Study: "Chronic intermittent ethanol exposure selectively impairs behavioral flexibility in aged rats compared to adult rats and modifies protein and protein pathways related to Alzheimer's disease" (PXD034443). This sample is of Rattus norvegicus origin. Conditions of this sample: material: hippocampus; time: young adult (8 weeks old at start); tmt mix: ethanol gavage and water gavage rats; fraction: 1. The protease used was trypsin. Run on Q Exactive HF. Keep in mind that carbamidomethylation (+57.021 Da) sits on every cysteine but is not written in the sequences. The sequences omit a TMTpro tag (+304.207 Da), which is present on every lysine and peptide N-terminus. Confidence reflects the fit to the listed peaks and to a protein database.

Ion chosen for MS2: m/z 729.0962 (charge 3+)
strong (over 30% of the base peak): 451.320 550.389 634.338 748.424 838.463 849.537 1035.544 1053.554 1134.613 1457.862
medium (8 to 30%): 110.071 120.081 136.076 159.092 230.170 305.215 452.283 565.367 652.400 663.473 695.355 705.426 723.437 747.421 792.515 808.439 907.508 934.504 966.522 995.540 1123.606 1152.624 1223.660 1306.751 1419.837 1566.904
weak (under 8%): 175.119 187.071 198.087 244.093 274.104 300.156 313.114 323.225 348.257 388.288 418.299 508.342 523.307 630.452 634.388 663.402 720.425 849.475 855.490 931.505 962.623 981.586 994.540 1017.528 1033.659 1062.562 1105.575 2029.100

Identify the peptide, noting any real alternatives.
FISADQSVALGELVK
Chance of being right: 0.99

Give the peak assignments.
451.320	y_1
550.389	y_2
663.473	y_3
792.515	y_4
849.537	y_5
962.623	y_6
1033.659	y_7
452.283	b_1
565.367	b_2
652.400	b_3
723.437	b_4
838.463	b_5
966.522	b_6
1053.554	b_7
1152.624	b_8
1223.660	b_9
634.388	b_3-18
705.426	b_4-18
1035.544	b_7-18
1134.613	b_8-18
187.071	internal AD
244.093	internal DQ
274.104	internal SAD
300.156	internal LGE
120.081	Imm-F
305.215	whole tag

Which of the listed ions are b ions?
b1, b2, b3, b4, b5, b6, b7, b8 and b9.

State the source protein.
Heat shock 70 kDa protein 12A (Hspa12a, A0A8I6A691), residues 587 to 601.

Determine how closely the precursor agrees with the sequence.
The deviation from the calculated m/z of 729.0956 is +0.8 ppm.

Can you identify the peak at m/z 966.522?
The ion at m/z 966.522 is b_6, corresponding to the first 6 residues (FISADQ), charge 1+.